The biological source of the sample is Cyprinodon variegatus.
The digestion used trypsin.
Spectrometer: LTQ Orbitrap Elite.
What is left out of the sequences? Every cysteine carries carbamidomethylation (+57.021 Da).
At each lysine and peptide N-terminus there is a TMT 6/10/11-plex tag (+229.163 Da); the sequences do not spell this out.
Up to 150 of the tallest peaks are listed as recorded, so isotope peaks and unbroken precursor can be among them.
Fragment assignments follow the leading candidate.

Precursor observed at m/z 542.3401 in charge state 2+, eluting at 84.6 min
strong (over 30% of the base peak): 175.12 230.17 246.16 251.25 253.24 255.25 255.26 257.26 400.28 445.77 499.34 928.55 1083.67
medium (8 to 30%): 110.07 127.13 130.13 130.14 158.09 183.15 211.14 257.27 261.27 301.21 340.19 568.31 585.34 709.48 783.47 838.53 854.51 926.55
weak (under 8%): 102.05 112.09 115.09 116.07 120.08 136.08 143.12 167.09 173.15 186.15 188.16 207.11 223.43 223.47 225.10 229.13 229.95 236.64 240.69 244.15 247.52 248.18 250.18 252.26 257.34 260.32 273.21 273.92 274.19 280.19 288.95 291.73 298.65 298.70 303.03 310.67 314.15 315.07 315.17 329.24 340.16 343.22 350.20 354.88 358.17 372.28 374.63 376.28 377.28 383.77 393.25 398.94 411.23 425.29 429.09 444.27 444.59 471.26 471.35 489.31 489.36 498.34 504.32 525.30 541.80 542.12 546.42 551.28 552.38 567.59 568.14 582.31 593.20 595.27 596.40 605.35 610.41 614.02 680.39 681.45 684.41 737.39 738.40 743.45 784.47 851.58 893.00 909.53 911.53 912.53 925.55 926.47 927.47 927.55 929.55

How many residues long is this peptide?
8 amino acid residues.

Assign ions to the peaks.
175.12 y1 +R, 246.16 y2 +A, 585.34 y5 +PLE, 684.41 y6 +V, 783.47 y7 +V, 301.21 b1 +A, 400.28 b2 +V, 499.34 b3 +V, 596.40 b4 +P, 709.48 b5 +L, 838.53 b6 +E, 158.09 y1-NH3, 229.13 y2-NH3, 358.17 y3-NH3, 471.26 y4-NH3, 568.31 y5-NH3, 273.21 a1, 372.28 a2, 471.35 a3, 1083.67 p, 340.19 internal PLE, 411.23 internal PLEA, 102.05 Imm-E, 112.09 Imm-R-NH3, 230.17 cleaved tag, 127.13 reporter ion, 130.13 reporter ion, 130.14 reporter ion, 784.47 y7 isotope

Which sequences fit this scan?
AVVPLEAR
Confidence: 99%

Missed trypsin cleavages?
Zero.

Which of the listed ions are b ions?
b1, b2, b3, b4, b5 and b6.